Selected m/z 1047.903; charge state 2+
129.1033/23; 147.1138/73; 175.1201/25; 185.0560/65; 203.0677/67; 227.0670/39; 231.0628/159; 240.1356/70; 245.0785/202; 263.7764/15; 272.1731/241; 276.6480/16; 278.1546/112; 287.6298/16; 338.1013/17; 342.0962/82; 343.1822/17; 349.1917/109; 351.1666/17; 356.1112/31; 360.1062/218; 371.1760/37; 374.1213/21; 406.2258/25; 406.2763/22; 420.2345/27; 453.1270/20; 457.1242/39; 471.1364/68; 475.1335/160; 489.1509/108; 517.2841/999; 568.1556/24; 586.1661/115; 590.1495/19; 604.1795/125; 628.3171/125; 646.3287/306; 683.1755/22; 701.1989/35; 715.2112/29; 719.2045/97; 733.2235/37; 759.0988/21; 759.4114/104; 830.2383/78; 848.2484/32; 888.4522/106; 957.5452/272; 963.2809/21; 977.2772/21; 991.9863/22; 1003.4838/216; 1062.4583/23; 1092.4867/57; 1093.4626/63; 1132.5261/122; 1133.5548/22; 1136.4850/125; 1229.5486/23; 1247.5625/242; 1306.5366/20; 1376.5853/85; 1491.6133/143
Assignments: y1 (147.1138); y2 (278.1546); y3 (349.1917); y4 (420.2345); y5 (517.2841); y6 (646.3287); y7 (759.4114); y8 (888.4522); y9 (1003.4838); y10 (1132.5261); y11 (1247.5625); y12 (1376.5853); y13 (1491.6133); b2 (231.0628); b3 (360.1062); b4 (475.1335); b5 (604.1795); b6 (719.2045); b7 (848.2484); b8 (963.2809); y1-H2O (129.1033); y6-H2O (628.3171); y11-H2O (1229.5486); b3-H2O (342.0962); b4-H2O (457.1242); b5-H2O (586.1661); b6-H2O (701.1989); b7-H2O (830.2383); a2 (203.0677); internal DE-H2O (227.0670); internal PAA (240.1356); internal DE (245.0785); internal EDE-H2O (356.1112); internal PAAM (371.1760); internal EDE (374.1213); internal DEDE (489.1509)
Peptide: DDEDEDEDEDEIEPAAMK (confidence 99%)
Modifications: none
Chemical formula: C82H123N19O43S
Matched intensity: 77%
Backbone bonds with an ion: 16 of 17
Protein: Nucleolin (NCL, P19338)
Taxon: Homo sapiens
Neutral mass: 2093.791 Da
Order taken from the database: none

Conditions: Source species: Homo sapiens. Precursors were fragmented using HCD.